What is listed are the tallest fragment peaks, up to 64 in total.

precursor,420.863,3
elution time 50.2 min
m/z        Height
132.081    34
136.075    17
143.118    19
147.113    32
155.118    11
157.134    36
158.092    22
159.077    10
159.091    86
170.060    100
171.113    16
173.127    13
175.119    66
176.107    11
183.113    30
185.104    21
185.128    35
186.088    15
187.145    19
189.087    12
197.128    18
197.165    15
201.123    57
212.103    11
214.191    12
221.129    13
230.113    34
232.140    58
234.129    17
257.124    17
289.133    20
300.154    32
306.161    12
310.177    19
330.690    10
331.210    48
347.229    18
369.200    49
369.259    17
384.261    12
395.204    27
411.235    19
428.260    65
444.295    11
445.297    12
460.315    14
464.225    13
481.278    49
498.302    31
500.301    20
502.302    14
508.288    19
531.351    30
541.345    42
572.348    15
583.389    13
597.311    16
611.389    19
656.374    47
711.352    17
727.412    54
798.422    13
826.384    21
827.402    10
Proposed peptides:
1) WFTDNDLHGR | very strong
Modified residues: none
Calculated monoisotopic mass: 1259.5683 Da
Bond coverage: 7 of 9
Neutral mass: 1259.567 Da
Peaks accounted for: {"y1": 175.119, "y2": 232.140, "y3": 369.200, "y3²⁺": 185.104, "y5": 597.311, "y6": 711.352, "y7": 826.384, "y8²⁺": 464.225, "y1-NH3": 158.092, "a2": 306.161, "immonium W": 159.091}
Apparently also in the isolation window: RVLMANQLVGR/3 at m/z 419.58, with y3 331.210, b3 369.259, y4 444.295, b4 500.301, y5 572.348

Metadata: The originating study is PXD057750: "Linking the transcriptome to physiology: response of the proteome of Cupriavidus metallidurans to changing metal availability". The specimen is from Cupriavidus metallidurans CH34. The digest was prepared with trypsin. Instrument used: Orbitrap Exploris 480. Fragmentation used: HCD.